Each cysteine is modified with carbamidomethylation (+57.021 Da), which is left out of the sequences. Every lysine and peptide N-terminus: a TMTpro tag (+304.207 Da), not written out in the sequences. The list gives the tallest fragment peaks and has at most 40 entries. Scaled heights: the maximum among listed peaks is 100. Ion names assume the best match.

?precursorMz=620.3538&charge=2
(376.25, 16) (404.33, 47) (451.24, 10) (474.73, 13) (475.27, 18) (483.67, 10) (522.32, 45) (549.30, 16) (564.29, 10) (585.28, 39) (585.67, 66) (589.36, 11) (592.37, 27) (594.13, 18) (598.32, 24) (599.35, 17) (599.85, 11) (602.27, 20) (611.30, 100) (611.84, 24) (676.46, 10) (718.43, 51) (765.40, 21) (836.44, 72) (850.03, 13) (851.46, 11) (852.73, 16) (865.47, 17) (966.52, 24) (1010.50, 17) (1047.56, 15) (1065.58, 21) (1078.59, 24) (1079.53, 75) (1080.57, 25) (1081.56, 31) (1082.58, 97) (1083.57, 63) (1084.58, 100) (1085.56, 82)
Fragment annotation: y4 522.32 | y7 765.40 | y8 836.44 | b1 404.33 | b2 475.27 | b4 589.36 | b5 718.43 | b6 865.47 | b7 966.52 | b8 1065.58 | b8-H2O 1047.56 | a1 376.25 | p-H2O++ 611.30
Best candidate: VAGGEFTVR
Reliability: 99%
Monoisotopic mass: 1238.6944 Da
Share of listed intensity explained: 35%
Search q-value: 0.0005
Protein match: Exodeoxyribonuclease 7 large subunit (xseA, A0A291QFH6)
Taxon: Streptomyces formicae
Observed mass: 1238.693 Da
Order not fixed by the main ion series: none

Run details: The sample was prepared from Streptomyces formicae. Conditions of this sample: material: whole-cell biomass; medium: SFM agar; time: 5 days growth. Enzyme: trypsin. Instrument: Orbitrap Eclipse; fragmentation: CID. Fragment masses are of low resolution, good to about 0.5 m/z.